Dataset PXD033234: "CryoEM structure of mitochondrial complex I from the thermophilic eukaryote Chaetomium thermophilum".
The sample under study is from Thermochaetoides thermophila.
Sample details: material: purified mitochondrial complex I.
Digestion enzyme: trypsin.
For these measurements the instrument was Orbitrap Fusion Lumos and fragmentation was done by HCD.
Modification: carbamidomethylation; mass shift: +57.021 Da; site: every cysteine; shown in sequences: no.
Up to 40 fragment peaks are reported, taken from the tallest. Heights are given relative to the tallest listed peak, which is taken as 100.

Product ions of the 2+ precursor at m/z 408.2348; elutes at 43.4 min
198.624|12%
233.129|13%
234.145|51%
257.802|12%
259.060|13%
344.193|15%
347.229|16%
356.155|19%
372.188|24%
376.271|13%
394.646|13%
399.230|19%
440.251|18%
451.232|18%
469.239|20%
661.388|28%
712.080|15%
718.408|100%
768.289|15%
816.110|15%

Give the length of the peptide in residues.
Length: 8 residues.

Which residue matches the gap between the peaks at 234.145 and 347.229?
Between the peaks lies a gap of 113.084, matching leucine or isoleucine (L/I), for which the residue mass is 113.084.

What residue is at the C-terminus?
Residue: lysine (K).

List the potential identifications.
  PGSNLLSK, firm, 99%

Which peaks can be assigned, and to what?
* 718.41 = y7
* 234.15 = y2
* 661.39 = y6
* 372.19 = int GSNL
* 469.24 = b5
* 399.23 = precursor-H2O++
* 356.16 = b4
* 451.23 = b5-H2O
* 347.23 = y3

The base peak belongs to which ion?
For m/z 718.408, the assignment is y7: the last 7 residues (GSNLLSK), charge 1+.

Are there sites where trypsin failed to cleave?
No.